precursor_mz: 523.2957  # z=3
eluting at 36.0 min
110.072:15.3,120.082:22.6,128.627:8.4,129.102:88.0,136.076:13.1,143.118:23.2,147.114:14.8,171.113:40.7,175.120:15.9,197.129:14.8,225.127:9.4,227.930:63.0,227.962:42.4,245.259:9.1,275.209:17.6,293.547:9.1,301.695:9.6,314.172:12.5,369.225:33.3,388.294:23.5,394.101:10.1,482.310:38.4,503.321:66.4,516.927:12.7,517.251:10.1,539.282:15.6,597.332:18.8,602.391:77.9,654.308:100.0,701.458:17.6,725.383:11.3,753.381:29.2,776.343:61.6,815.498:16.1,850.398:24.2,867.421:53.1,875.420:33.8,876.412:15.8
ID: (pyro)-QLEKGDVNVVDLKK (very strong)
PTMs: cyclisation to pyroglutamate on the N-terminus
Chemical formula: C69H118N18O23
Calculated mass: 1566.8617 Da
Mass error: +2.3 ppm
Bonds covered: 10 of 13
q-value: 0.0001
Residues whose order the peaks leave open: Q1-L2, E3-G5
Assigned peaks: 129.10 is y1-H2O; 147.11 is y1; 197.13 is a2; 225.13 is b2; 275.21 is y2; 301.70 is y5²⁺; 314.17 is int(VVD); 388.29 is y3; 503.32 is y4; 539.28 is b5; 602.39 is y5; 654.31 is b6; 701.46 is y6; 725.38 is a7; 753.38 is b7; 815.50 is y7; 850.40 is b8-NH3; 867.42 is b8

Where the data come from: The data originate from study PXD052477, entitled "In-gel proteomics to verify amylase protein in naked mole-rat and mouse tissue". Species listed for the study: Mus musculus and Heterocephalus glaber. Conditions of this sample: extract: in-gel tryptic digest. Proteins were subjected to digestion with trypsin. These are HCD spectra acquired on Orbitrap Exploris 480.